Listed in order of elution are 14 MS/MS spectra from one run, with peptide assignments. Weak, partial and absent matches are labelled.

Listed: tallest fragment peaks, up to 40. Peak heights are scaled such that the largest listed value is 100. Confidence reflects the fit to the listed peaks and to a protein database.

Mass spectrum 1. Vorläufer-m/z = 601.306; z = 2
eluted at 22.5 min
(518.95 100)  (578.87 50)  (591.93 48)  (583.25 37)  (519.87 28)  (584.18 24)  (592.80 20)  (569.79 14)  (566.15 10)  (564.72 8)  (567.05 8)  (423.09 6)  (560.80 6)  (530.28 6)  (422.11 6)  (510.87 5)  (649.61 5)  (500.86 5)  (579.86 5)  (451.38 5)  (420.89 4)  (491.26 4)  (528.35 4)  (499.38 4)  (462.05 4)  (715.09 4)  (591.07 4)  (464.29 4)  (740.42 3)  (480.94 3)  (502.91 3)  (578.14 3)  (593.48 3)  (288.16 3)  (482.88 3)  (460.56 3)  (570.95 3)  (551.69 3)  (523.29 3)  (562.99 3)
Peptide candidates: no confident match
Measured neutral mass: 1200.597 Da

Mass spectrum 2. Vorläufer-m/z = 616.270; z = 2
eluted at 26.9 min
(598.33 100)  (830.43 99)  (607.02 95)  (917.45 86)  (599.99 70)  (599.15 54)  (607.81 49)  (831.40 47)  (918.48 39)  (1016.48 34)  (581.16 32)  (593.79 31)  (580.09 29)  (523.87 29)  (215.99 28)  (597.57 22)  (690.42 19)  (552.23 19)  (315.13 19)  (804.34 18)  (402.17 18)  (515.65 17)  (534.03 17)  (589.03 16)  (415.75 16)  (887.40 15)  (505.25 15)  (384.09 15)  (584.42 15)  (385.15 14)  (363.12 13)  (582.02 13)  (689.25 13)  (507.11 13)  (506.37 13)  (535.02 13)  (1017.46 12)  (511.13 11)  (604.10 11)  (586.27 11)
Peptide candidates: unknown
Measured neutral mass: 1230.525 Da

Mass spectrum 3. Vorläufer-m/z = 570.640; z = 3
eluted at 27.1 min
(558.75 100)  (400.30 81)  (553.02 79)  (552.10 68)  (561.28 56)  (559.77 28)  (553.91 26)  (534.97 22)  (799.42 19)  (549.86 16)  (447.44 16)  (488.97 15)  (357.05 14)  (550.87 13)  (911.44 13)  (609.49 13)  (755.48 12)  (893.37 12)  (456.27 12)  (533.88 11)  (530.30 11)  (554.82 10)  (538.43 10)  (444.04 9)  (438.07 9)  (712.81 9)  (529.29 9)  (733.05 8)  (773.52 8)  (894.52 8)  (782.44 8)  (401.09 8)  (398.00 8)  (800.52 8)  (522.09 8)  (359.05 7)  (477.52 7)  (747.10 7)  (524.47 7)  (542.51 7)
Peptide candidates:
#1 EAPKPTEASPQVTQVK: 90%
Elemental formula: C74H124N20O26
Backbone bonds with an ion: 4 of 15
Measured neutral mass: 1708.898 Da
Assignments:
799.42: y7
400.30: y7²⁺
444.04: y8²⁺
755.48: y14²⁺
911.44: b9
456.27: b9²⁺
733.05: b14²⁺
447.44: b9-H2O²⁺
609.49: b12-H2O²⁺
773.52: b15-H2O²⁺
800.52: y7 13C

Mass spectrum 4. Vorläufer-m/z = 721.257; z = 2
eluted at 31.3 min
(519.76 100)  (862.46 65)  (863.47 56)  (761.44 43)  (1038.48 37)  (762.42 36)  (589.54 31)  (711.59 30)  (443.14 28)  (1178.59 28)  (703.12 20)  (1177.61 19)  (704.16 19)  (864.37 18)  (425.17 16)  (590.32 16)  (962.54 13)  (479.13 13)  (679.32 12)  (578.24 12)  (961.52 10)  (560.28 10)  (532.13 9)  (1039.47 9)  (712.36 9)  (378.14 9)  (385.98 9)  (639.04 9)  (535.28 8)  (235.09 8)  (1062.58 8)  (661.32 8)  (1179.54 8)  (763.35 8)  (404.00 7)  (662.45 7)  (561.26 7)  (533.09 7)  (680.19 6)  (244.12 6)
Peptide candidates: unidentified
Measured neutral mass: 1440.499 Da

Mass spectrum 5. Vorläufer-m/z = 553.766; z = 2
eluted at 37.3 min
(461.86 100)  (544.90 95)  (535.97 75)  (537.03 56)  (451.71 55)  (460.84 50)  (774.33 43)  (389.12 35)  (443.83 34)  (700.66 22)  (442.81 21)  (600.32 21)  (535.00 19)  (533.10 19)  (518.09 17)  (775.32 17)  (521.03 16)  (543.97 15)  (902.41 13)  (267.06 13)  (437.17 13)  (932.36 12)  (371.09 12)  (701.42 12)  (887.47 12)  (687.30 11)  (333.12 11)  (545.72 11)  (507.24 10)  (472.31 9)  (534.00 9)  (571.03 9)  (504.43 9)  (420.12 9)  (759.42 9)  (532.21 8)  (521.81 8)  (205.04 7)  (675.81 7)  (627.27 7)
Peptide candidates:
#1 GFQSSYYVR: 95%
Elemental formula: C51H71N13O15
Backbone bonds with an ion: 6 of 8
Measured neutral mass: 1105.517 Da
Assignments:
437.17: y3
600.32: y4
687.30: y5
774.33: y6
902.41: y7
451.71: y7²⁺
205.04: b2
333.12: b3
420.12: b4
507.24: b5
932.36: b8
442.81: y7-H2O²⁺
544.90: parent-H2O²⁺
775.32: y6 13C

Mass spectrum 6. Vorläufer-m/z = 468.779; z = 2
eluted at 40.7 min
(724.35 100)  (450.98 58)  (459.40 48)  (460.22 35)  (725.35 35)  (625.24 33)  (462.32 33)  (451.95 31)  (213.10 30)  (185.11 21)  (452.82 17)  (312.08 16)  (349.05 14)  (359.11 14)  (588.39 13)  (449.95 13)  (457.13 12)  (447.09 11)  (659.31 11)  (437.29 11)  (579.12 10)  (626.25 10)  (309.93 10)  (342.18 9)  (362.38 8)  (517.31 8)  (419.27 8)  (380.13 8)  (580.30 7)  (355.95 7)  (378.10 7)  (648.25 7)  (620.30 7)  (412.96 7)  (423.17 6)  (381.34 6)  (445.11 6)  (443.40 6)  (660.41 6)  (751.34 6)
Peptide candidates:
#1 LVVYLSSR: 70%
Measured neutral mass: 935.543 Da
Assignments:
349.05: y3
462.32: y4
625.24: y5
724.35: y6
213.10: b2
312.08: b3
588.39: b5
445.11: y4-NH3
457.13: b4-H2O
185.11: a2
459.40: parent-H2O²⁺
626.25: y5 13C
725.35: y6 13C

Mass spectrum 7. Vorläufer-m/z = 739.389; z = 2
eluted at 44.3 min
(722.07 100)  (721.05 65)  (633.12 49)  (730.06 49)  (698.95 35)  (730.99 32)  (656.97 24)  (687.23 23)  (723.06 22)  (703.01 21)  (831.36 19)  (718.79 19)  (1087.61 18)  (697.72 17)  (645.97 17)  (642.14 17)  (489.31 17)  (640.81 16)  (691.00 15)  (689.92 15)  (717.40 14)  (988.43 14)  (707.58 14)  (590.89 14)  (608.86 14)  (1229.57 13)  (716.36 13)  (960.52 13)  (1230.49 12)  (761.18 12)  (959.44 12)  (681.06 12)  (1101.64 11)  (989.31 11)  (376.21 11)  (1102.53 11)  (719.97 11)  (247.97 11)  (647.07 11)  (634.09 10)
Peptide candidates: unknown
Measured neutral mass: 1476.763 Da

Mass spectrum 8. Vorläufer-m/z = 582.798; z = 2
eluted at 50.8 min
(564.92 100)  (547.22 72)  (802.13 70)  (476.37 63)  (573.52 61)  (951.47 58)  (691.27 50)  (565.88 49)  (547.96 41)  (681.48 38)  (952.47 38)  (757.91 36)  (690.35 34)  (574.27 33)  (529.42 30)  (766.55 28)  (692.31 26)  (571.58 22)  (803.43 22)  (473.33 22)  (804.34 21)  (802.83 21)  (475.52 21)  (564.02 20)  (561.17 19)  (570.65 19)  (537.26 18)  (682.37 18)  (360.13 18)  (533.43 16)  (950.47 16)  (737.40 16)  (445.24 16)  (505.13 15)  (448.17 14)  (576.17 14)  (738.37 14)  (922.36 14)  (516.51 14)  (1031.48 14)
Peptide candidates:
#1 DPYEVLSVSR: 50%
Measured neutral mass: 1163.581 Da
Assignments:
448.17: y4
561.17: y5
952.47: y8
505.13: b4
1031.48: y9-H2O
573.52: parent-H2O²⁺

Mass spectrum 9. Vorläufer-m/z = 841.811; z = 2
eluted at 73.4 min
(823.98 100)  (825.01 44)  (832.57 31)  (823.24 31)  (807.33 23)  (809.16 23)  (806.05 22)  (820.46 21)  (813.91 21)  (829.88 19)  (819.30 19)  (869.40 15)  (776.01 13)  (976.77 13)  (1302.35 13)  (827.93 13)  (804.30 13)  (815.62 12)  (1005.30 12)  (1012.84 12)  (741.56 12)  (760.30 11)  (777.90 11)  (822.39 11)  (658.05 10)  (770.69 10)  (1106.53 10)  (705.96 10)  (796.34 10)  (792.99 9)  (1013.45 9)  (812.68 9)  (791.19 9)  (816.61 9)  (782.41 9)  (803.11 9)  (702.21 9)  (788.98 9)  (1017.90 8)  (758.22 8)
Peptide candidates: unknown
Measured neutral mass: 1681.607 Da

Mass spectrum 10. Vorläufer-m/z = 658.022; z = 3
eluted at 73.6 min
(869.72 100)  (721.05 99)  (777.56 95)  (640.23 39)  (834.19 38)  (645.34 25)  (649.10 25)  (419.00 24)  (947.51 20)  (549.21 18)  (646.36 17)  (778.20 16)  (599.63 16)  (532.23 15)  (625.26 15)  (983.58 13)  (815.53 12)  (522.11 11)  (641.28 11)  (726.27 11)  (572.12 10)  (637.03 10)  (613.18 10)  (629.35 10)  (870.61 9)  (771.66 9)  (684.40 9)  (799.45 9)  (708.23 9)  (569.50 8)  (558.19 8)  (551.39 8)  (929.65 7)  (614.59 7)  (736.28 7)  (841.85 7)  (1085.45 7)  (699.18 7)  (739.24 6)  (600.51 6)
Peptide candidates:
#1 AYALILETNPFDQIVHK: 99%
Elemental formula: C92H142N22O26
Backbone bonds with an ion: 9 of 16
Measured neutral mass: 1971.044 Da
Assignments:
739.24: y6
983.58: y8
549.21: y9²⁺
599.63: y10²⁺
721.05: y12²⁺
777.56: y13²⁺
834.19: y14²⁺
869.72: y15²⁺
419.00: b4
532.23: b5
645.34: b6

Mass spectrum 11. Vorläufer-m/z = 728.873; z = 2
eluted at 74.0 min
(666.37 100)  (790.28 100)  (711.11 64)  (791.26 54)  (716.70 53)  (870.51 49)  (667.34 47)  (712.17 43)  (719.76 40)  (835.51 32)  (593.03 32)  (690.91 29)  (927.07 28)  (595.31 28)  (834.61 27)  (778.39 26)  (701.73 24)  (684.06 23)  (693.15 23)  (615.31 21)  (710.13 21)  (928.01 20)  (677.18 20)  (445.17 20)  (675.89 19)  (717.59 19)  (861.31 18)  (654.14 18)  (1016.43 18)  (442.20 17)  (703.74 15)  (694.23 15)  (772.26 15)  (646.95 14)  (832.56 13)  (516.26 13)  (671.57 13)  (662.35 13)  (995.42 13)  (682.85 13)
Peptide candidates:
#1 DRLVQEESDIPR: 30%
#2 VDEPEGYAPIPVIG picked at isotope +1: 10%
More than one peptide fits the precursor and some of the fragments.
Measured neutral mass: 1455.731 Da
Assignments, assuming the first:
716.70: y6
671.57: y11²⁺
870.51: b7
595.31: b5-NH3
719.76: parent-H2O²⁺
717.59: y6 13C

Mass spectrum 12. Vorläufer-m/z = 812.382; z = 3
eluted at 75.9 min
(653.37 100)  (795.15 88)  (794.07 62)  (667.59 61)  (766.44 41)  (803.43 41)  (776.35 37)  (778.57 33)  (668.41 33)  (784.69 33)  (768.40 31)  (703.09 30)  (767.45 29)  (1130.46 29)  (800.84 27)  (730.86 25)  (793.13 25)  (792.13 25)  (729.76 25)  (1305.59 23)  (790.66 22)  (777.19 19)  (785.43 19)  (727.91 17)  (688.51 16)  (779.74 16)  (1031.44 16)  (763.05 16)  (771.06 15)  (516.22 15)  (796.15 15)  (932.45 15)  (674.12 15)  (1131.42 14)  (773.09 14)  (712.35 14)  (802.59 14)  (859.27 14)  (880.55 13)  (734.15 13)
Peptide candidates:
#1 MQVTDADGNVVPNLFC[+57.0215]IGDANGK: 60%
Measured neutral mass: 2434.124 Da
Assignments:
674.12: y7
1305.59: y12
653.37: y12²⁺
703.09: y13²⁺
932.45: b9
1031.44: b10
1130.46: b11
727.91: b14²⁺
1131.42: b11 13C

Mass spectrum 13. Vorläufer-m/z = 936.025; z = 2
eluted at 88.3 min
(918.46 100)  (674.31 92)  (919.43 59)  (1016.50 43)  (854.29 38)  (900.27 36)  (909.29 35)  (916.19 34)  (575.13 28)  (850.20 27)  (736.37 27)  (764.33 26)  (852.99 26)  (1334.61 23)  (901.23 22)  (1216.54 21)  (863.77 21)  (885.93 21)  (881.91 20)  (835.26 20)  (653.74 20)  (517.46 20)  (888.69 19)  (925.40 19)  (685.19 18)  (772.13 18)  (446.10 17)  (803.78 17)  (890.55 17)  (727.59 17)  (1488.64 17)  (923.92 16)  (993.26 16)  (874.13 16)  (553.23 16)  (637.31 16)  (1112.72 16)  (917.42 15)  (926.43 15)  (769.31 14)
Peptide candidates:
#1 GVLISNASIIC[+57.0215]LIAGVDR: 50%
Measured neutral mass: 1870.035 Da
Assignments:
446.10: y4
517.46: y5
1016.50: y9
1216.54: y11
1488.64: y14
637.31: b7-H2O

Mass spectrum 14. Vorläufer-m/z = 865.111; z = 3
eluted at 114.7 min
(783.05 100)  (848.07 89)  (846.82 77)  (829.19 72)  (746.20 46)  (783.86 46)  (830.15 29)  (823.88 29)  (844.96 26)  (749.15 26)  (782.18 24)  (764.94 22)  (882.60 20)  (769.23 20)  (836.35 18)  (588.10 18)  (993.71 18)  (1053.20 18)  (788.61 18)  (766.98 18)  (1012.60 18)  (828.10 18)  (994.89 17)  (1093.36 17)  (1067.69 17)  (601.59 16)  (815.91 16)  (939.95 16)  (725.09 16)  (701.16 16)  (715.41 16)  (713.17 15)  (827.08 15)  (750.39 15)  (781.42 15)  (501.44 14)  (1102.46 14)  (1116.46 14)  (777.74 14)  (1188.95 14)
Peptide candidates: unassigned
Measured neutral mass: 2592.311 Da

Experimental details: Protease for the digest: trypsin. Ions fragmented via CID. Fragment tolerance: 0.5 m/z.